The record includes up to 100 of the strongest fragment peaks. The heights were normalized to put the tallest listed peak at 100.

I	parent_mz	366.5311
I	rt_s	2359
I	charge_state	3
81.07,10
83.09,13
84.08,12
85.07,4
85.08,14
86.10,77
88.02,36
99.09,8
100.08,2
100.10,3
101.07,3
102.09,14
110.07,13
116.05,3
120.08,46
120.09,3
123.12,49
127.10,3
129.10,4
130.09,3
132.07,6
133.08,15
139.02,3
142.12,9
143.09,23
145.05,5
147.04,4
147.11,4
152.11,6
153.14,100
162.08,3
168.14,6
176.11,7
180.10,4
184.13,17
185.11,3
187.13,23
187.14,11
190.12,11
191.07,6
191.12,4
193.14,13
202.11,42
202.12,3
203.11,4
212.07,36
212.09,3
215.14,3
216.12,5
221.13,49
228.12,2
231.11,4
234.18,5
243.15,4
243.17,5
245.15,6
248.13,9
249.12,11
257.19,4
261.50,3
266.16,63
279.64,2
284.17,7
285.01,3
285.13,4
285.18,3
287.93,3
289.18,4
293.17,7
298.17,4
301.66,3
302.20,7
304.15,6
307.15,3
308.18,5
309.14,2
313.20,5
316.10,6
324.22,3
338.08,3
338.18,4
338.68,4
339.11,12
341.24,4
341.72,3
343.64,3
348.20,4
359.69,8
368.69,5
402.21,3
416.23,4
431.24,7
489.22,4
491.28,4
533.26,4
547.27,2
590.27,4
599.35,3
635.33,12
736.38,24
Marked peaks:
mz,ion
147.11,y1
284.17,y2
431.24,y3
216.12,y3++
635.33,y5
736.38,y6
368.69,y6++
215.14,b2
129.10,y1-H2O
130.09,y1-NH3
359.69,y6-H2O++
187.14,a2
84.08,immonium K-NH3
86.10,immonium L/I
110.07,immonium H
120.08,immonium F
Assignment: LTFTGFFHK
Reliability: good
Elemental formula: C55H76N12O12 | Calculated mass: 1096.5706 Da | Precursor mass error: +0.8 ppm | Source protein: Polycomb protein SUZ12 (SUZ12, Q15022) | Location: 159-167 | Species: Homo sapiens | Order not fixed by the main ion series: L1-T2, G5-F6

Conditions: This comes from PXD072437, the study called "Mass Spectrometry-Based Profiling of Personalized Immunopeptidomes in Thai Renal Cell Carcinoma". In terms of species, the sample is from Homo sapiens. Sample conditions: material: kidney tumour tissue; clinical group: renal cell carcinoma; extract: HLA class I immunopeptides (W6/32 immunoprecipitation); fraction: 7. Undigested sample; no protease applied. Mass spectrometer: Q Exactive HF.